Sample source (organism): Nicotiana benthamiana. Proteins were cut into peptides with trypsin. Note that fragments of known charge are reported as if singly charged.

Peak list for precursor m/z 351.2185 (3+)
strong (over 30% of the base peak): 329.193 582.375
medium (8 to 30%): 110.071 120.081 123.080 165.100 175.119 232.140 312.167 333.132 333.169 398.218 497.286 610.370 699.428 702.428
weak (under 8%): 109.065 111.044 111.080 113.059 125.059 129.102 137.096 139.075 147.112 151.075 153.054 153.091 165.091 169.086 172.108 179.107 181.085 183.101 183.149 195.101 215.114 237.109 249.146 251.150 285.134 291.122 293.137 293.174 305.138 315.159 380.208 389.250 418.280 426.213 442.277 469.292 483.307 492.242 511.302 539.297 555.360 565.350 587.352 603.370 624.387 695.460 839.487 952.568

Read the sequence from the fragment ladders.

Precursor record: m/z 351.2185 | charge 3+ | neutral mass 1050.634 Da.

Start at 19.018 (water plus a proton) and follow the y series from the C-terminus:
y1 175.119: +156.101 = R
y2 232.140: +57.021 = G
y3 329.193: +97.053 = P
y4 442.277: +113.084 = L/I
y5 555.360: +113.083 = L/I
y6 702.428: +147.068 = F
y7 839.487: +137.059 = H
y8 952.568: +113.081 = L/I
Final y -> MH+: 99.07 = V

b series, read from the N-terminus, starting from a proton (1.007):
b ion 497.286: +496.279 = a gap (residues unknown)
b ion 610.370: +113.084 = L/I

It matches VLHFLLPGR, which is 1050.634 Da by calculation. Telling L from I takes more than these masses.

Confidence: 0.99
Labelled peaks: 329.193 y3, 582.375 a5, 165.100 y3^2, 610.370 b5, 497.286 b4, 175.119 y1, 120.081 immonium F, 232.140 y2, 110.071 immonium H, 398.218 int LHF, 312.167 y3-17, 702.428 y6, 511.302 int LHFL, 469.292 a4, 251.150 int LH, 249.146 b4^2, 839.487 y7, 442.277 y4, 285.134 int HF, 555.360 y5, 952.568 y8, 215.114 y2-17